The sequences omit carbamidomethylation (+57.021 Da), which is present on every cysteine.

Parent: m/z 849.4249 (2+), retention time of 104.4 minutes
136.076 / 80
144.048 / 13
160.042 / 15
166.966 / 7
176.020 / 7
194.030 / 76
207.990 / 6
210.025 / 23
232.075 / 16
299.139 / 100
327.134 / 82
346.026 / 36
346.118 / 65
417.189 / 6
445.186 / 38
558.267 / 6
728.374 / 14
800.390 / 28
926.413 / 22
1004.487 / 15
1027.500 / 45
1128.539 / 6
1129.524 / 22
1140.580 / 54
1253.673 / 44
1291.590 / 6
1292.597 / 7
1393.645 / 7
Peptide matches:
- CANVLIANNPHAFEK: 0.90
Modified residues: only the fixed ones
Chemical formula: C74H116N22O22S
Theoretical neutral mass: 1696.8355 Da
Matched intensity: 34%
Bond coverage: 6 of 14
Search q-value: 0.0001
Taxon: Pseudomonas putida
Residues the ladder does not order: C1-A2, A7-N9, P10-K15
Interpreted peaks:
136.076 / 80 [?]
144.048 / 13 [?]
160.042 / 15 [?]
166.966 / 7 [?]
176.020 / 7 [?]
194.030 / 76 [?]
207.990 / 6 [?]
210.025 / 23 [?]
232.075 / 16 [b2]
299.139 / 100 [?]
327.134 / 82 [?]
346.026 / 36 [?]
346.118 / 65 [b3]
417.189 / 6 [a4]
445.186 / 38 [b4]
558.267 / 6 [b5]
728.374 / 14 [y6]
800.390 / 28 [?]
926.413 / 22 [?]
1004.487 / 15 [?]
1027.500 / 45 [y9]
1128.539 / 6 [?]
1129.524 / 22 [?]
1140.580 / 54 [y10]
1253.673 / 44 [y11]
1291.590 / 6 [?]
1292.597 / 7 [?]
1393.645 / 7 [?]

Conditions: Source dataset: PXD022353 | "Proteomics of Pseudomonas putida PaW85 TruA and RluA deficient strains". The sample was taken from Pseudomonas putida KT2440. Conditions of this sample: strain: PaW85 (KT2440 isogenic); material: whole cells; genotype: wild type; medium: M9 glucose + casamino acids; time: mid-log phase. The peptides come from proteins digested with trypsin. Spectra from LTQ Orbitrap XL.